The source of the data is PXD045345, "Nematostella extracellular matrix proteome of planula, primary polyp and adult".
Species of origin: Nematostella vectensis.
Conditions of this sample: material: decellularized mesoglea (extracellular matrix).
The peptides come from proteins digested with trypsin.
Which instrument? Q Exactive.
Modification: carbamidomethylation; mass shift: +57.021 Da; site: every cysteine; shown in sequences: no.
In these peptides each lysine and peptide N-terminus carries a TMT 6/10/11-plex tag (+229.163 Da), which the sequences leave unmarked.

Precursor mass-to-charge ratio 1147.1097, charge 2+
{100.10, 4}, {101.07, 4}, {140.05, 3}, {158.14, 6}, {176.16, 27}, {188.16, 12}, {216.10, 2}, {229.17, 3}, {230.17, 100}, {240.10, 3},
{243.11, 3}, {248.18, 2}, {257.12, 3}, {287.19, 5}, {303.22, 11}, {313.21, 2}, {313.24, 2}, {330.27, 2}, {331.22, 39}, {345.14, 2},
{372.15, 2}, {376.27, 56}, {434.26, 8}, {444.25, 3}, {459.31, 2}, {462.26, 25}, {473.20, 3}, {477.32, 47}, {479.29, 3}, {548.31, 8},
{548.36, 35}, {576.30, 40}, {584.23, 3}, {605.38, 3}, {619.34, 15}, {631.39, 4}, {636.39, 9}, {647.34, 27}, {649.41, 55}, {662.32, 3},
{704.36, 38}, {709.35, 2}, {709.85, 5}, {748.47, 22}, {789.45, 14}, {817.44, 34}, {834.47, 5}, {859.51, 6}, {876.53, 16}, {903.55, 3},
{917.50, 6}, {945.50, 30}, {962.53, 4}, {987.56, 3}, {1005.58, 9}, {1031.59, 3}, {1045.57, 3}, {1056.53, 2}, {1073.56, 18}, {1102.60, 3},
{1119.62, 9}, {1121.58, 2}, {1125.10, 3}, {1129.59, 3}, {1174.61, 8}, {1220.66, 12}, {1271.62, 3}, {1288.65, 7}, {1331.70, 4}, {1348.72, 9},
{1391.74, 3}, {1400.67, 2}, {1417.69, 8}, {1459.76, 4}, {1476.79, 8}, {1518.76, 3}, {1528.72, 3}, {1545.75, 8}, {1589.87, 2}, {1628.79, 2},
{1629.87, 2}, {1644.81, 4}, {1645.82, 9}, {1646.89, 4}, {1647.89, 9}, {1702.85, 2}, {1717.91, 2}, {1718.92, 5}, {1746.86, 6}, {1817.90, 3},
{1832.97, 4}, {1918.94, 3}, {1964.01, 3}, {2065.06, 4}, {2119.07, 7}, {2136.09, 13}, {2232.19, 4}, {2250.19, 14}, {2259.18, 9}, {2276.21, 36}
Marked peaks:
230.17 intact tag
376.27 y1
649.41 y4
477.32 y2
576.30 b3
331.22 b1
704.36 b5
548.36 y3
817.44 b6
945.50 b7
647.34 b4
462.26 b2
748.47 y5
1073.56 b8
876.53 y6
619.34 a4
789.45 a6
1220.66 y9
303.22 a1
1119.62 y8
1005.58 y7
1348.72 y10
1174.61 b9
548.31 a3
1476.79 y11
1417.69 b11
1545.75 b12
434.26 a2
1288.65 b10
917.50 a7
859.51 y6-NH3
1644.81 b13
631.39 y4-H2O
1459.76 y11-NH3
1331.70 y10-NH3
101.07 immonium Q
1646.89 y13
444.25 b2-H2O
473.20 internal QTNE
243.11 internal NAG
987.56 y7-H2O
1528.72 b12-NH3
1045.57 a8
1102.60 y8-NH3
257.12 internal QQ
1271.62 b10-NH3
1629.87 y13-NH3
216.10 internal TN
372.15 internal NEQ
1589.87 y12
459.31 y2-H2O
1400.67 b11-NH3
1717.91 y14
345.14 internal TNE
1056.53 b8-NH3
Leading candidate: TMNAGLQQTNEQVTATK - secure, 99%
PTMs: only the fixed ones
Precursor mass error: -4.4 ppm
Share of listed intensity explained: 75%
Cleavages seen: 16 of 16
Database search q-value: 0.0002
Species: Nematostella vectensis
Residues whose order the peaks leave open: none